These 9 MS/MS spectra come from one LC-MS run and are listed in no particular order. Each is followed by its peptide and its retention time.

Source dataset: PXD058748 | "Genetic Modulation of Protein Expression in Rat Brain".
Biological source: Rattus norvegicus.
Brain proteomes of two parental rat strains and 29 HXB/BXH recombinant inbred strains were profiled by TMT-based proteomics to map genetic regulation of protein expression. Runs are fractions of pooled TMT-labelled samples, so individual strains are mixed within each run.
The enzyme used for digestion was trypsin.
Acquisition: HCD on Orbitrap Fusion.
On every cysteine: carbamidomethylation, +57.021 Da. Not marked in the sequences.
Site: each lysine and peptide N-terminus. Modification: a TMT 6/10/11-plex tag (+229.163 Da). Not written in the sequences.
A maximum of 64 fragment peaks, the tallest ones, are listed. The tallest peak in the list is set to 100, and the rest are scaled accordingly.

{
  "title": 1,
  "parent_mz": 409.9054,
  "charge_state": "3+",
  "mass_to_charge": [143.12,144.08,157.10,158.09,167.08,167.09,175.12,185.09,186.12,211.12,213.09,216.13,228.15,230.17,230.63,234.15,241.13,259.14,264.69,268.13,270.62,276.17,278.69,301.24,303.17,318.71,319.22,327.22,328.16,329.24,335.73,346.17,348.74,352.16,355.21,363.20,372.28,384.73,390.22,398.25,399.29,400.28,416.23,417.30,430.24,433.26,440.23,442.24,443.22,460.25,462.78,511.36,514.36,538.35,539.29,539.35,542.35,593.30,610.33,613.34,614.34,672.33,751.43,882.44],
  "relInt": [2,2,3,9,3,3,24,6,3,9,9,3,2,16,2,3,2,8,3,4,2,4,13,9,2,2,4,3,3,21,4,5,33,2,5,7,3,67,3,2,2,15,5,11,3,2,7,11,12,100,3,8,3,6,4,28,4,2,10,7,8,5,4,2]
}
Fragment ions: y1 +R 175.12, y2 +T 276.17, y3 +S 363.20, y4 +P 460.25, y4 2+ 230.63, y6 +PD 672.33, b1 +V 329.24, b2 +A 400.28, b3 2+ +R 278.69, b4 2+ +P 327.22, b5 2+ +D 384.73, b6 2+ +P 433.26, y1-NH3 158.09, y2-NH3 259.14, y3-NH3 346.17, y4-H2O 442.24, y4-NH3 443.22, y8-NH3 882.44, b3-NH3 539.35, b4-NH3 2+ 318.71, b5-NH3 751.43, a1 301.24, a2 372.28, int. PS-CO 157.10, int. PS-H2O 167.08, int. PS 185.09, int. PD 213.09, int. AR 228.15, int. ARPD 440.23, cleaved tag 230.17
Top hit: VARPDPSTR
Probability: 99%
Retention time: 10.8 min

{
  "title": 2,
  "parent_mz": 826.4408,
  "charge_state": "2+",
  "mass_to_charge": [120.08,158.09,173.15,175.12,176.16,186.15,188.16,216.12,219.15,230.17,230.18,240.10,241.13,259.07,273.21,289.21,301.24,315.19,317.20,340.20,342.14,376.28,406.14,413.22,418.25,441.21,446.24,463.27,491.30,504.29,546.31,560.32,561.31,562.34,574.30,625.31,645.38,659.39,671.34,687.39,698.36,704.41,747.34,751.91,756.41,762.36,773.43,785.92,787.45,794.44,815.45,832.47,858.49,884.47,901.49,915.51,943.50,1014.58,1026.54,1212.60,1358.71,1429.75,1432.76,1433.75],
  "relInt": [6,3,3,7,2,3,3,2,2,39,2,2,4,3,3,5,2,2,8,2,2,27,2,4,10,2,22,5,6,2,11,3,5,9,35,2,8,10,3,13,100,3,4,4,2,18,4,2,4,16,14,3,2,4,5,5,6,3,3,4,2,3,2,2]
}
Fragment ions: y1 +K 376.28, y2 +D 491.30, y3 +A 562.34, b1 +S 317.20, b2 +E 446.24, b3 +Q 574.30, b4 +I 687.39, b5 +Q 815.45, b6 +Q 943.50, y4-CH4SO 645.38, y5-CH4SO 773.43, y6-CH4SO 901.49, y7-CH4SO 1014.58, b7-CH4SO 1026.54, b9-CH4SO 1212.60, a1 289.21, a2 418.25, a3 546.31, a4 659.39, a5 787.45, a6 915.51, precursor-CH4SO 2+ 794.44, cleaved tag 230.17
Top hit: SEQIQQM[+15.9949]ADK
Probability: 99%
Retention time: 17.7 min

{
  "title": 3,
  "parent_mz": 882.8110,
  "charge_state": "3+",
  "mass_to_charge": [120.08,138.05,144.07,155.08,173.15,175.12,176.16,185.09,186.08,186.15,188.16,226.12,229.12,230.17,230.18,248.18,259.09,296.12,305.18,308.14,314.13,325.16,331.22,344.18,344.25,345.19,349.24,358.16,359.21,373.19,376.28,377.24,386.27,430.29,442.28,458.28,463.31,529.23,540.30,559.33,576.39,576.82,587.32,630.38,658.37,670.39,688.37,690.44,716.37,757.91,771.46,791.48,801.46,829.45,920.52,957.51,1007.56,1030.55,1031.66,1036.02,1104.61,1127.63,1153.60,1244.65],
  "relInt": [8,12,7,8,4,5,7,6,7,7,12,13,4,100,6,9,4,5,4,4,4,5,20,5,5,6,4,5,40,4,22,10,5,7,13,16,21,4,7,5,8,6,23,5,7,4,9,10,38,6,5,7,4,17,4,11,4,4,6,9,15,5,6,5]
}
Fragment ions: y1 +K 376.28, y2 +S 463.31, y3 +L 576.39, y4 +N 690.44, y5 +T 791.48, y6 +E 920.52, y7 +S 1007.56, y8 +P 1104.61, y17 2+ 1030.55, b1 +E 359.21, b2 +V 458.28, b3 +E 587.32, b4 +E 716.37, b5 +L 829.45, b6 +Q 957.51, b17 2+ 1036.02, b8-NH3 1153.60, a1 331.22, a2 430.29, a3 559.33, a4 688.37, a5 801.46, int. PG 155.08, int. PS 185.09, int. PGA 226.12, int. VE 229.12, int. EE 259.09, int. PSE-H2O 296.12, int. PSE 314.13, int. VEE 358.16, int. PGAF 373.19, int. PSETN 529.23, immonium F 120.08, cleaved tag 230.17
Top hit: EVEELQGRPGAFPSETNLSK
Probability: 99%
Retention time: 35.2 min

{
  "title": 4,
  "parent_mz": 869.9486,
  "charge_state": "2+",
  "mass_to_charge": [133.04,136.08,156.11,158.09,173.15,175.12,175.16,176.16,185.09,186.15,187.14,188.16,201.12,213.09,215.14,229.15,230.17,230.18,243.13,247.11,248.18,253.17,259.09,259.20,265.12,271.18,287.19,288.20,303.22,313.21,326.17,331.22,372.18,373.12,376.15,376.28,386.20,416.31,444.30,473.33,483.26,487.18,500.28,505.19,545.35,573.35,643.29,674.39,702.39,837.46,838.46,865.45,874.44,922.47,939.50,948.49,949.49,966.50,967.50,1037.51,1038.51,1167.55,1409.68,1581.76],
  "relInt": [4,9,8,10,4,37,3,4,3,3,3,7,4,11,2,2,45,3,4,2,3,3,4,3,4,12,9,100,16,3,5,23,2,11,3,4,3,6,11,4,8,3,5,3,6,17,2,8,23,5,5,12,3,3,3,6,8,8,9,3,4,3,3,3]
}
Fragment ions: y1 +R 175.12, y2 +L 288.20, y4 +PD 500.28, y7 +TIC 874.44, y8 +Y 1037.51, b1 +T 331.22, b2 +I 444.30, b3 +E 573.35, b4 +E 702.39, b5 +Y 865.45, b6 +T 966.50, y1-NH3 158.09, y2-NH3 271.18, y3-NH3 386.20, y4-NH3 483.26, y5-NH3 643.29, b6-H2O 948.49, a1 303.22, a2 416.31, a3 545.35, a4 674.39, a5 837.46, int. PD-CO 185.09, int. TI-CO 187.14, int. PD 213.09, int. TI 215.14, int. IE 243.13, int. YT-H2O 247.11, int. EE 259.09, int. YT 265.12, int. PDL 326.17, int. IEE 372.18, int. CPD 373.12, immonium C(cam) 133.04, immonium Y 136.08, cleaved tag 230.17, a5 13C 838.46, b6 13C 967.50, y8 13C 1038.51
Top hit: TIEEYTICPDLR
Probability: 99%
Retention time: 40.1 min

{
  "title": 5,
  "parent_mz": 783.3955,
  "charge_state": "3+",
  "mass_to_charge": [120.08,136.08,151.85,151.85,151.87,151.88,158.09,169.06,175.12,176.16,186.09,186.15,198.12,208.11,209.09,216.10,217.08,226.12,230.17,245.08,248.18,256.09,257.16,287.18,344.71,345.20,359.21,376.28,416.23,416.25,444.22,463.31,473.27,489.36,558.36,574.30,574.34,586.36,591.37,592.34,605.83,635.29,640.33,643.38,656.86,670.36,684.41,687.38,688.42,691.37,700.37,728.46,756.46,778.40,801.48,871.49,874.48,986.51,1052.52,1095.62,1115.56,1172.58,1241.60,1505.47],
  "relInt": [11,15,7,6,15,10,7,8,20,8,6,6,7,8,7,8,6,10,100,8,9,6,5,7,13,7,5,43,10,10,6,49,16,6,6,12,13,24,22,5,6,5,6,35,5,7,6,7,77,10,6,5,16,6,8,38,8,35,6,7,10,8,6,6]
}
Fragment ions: y1 +K 376.28, y2 +S 463.31, y3 +Q 591.37, y4 +P 688.42, y4 2+ 344.71, y6 +GE 874.48, b1 +W 416.25, b2 +G 473.27, b3 +L 586.36, b4 +G 643.38, b5 +L 756.46, b6 +D 871.49, b7 +D 986.51, b8 +E 1115.56, b9 +G 1172.58, y3-NH3 574.34, y3-H2O 2+ 287.18, b10-H2O 1241.60, a3 558.36, a5 728.46, int. QG-CO 158.09, int. QG 186.09, int. PQ-CO 198.12, int. SQ 216.10, int. DE-CO 217.08, int. PQ 226.12, int. DE 245.08, cleaved tag 230.17
Top hit: WGLGLDDEGSSQGEPQSK
Probability: 99%
Retention time: 39.9 min

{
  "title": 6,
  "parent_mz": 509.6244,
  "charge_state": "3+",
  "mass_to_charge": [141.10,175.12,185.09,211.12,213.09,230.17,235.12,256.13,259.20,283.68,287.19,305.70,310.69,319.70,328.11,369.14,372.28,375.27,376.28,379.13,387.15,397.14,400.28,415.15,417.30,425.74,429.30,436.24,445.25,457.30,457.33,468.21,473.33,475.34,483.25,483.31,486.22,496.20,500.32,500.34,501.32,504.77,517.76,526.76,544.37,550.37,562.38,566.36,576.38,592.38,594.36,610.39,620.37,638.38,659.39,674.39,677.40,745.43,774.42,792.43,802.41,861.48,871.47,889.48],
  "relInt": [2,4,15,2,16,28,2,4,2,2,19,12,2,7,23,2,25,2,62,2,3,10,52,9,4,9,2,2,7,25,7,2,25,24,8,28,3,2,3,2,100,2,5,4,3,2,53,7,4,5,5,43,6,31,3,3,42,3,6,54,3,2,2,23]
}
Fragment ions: y1 +K 376.28, y2 +V 475.34, y3 +S 562.38, y4 +D 677.40, y5 +D 792.43, y6 +P 889.48, y6 2+ 445.25, b1 +G 287.19, b2 +L 400.28, b3 +T 501.32, b4 +H 638.38, b4 2+ 319.70, b6 2+ +PD 425.74, b7 2+ +D 483.25, b8 2+ +S 526.76, y2-H2O 457.33, y3-H2O 544.37, y4-H2O 659.39, y5-H2O 774.42, y6-H2O 871.47, y6-H2O 2+ 436.24, y7-H2O 2+ 504.77, b3-H2O 483.31, b4-H2O 620.37, b4-H2O 2+ 310.69, b8-H2O 2+ 517.76, a1 259.20, a2 372.28, a3 473.33, a4 610.39, int. PD-CO 185.09, int. PD 213.09, int. HP 235.12, int. PDD 328.11, int. PDDS 415.15, cleaved tag 230.17
Top hit: GLTHPDDSVK
Probability: 99%
Retention time: 17.7 min

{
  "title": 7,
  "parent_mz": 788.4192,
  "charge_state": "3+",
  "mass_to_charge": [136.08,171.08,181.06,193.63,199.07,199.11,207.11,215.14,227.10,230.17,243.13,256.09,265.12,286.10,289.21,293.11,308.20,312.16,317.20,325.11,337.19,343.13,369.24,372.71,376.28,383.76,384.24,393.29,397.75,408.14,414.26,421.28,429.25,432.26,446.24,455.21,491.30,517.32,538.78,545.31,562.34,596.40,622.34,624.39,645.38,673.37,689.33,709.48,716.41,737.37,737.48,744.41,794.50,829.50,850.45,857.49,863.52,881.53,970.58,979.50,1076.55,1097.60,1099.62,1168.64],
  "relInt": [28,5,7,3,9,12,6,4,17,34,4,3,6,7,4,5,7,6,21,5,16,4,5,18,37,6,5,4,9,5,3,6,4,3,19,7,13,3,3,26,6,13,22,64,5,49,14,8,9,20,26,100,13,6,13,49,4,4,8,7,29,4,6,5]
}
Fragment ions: y1 +K 376.28, y2 +D 491.30, y3 +M 622.34, y4 +D 737.37, y5 +L 850.45, y6 +E 979.50, y7 +P 1076.55, y7 2+ 538.78, b1 +S 317.20, b2 +E 446.24, b3 +V 545.31, b4 +Q 673.37, b5 +A 744.41, b6 +I 857.49, b7 +I 970.58, b8 +E 1099.62, b9-H2O 1168.64, a1 289.21, a3 517.32, a4 645.38, a5 716.41, a6 829.50, int. TP 199.11, int. IE-CO 215.14, int. PE 227.10, int. IE 243.13, int. PELD 455.21, cleaved tag 230.17
Top hit: SEVQAIIESTPELDMDK
Probability: 99%
Retention time: 54.7 min

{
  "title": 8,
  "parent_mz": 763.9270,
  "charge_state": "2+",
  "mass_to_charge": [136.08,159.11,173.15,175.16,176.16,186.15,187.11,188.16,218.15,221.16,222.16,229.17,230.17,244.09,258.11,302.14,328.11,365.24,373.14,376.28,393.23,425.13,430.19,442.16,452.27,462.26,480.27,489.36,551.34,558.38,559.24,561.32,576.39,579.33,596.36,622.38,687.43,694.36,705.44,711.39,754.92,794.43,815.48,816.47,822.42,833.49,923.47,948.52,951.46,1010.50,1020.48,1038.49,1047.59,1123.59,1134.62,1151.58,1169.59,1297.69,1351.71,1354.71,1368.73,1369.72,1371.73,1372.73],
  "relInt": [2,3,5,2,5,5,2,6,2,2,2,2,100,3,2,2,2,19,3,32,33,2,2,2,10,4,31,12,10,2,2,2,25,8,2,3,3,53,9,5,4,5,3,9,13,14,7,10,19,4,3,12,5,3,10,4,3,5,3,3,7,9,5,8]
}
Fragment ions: y1 +K 376.28, y2 +L 489.36, y3 +S 576.39, y4 +E 705.44, y5 +Q 833.49, y6 +D 948.52, y7 +V 1047.59, y8 +S 1134.62, b1 +Y 393.23, b2 +S 480.27, b3 +V 579.33, b4 +D 694.36, b5 +Q 822.42, b6 +E 951.46, b7 +S 1038.49, b8 +L 1151.58, y3-H2O 558.38, y4-H2O 687.43, y5-H2O 815.48, y5-NH3 816.47, b2-H2O 462.26, b3-H2O 561.32, b7-H2O 1020.48, a1 365.24, a2 452.27, a3 551.34, a5 794.43, a6 923.47, a7 1010.50, a8 1123.59, precursor-H2O 2+ 754.92, int. SV-CO 159.11, int. SV 187.11, int. DQ 244.09, int. QE 258.11, int. SVD 302.14, int. DQE 373.14, int. SVDQ 430.19, immonium Y 136.08, cleaved tag 230.17
Top hit: YSVDQESLK
Probability: 99%
Retention time: 28.4 min

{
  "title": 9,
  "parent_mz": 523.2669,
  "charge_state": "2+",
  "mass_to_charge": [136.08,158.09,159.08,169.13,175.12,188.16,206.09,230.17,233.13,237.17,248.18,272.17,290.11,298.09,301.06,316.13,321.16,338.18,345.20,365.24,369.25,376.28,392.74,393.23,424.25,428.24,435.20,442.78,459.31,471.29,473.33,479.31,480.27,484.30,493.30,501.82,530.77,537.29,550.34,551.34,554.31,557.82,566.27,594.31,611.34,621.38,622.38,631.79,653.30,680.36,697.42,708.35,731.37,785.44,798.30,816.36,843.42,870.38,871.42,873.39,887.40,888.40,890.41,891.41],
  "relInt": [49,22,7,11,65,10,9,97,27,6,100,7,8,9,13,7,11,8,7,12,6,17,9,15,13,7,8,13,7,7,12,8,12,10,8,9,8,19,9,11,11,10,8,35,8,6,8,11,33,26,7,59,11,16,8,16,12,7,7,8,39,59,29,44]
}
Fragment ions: y1 +R 175.12, y2 +Y 338.18, y5 +GGN 566.27, y6 +S 653.30, b1 +Y 393.23, b2 +S 480.27, b3 +G 537.29, b4 +G 594.31, b5 +N 708.35, b6 +Y 871.42, y1-NH3 158.09, y2-NH3 321.16, y3-NH3 435.20, a1 365.24, a5 680.36, a6 843.42, int. SGGN 316.13, immonium Y 136.08, cleaved tag 230.17
Top hit: YSGGNYR
Probability: 99%
Retention time: 12.6 min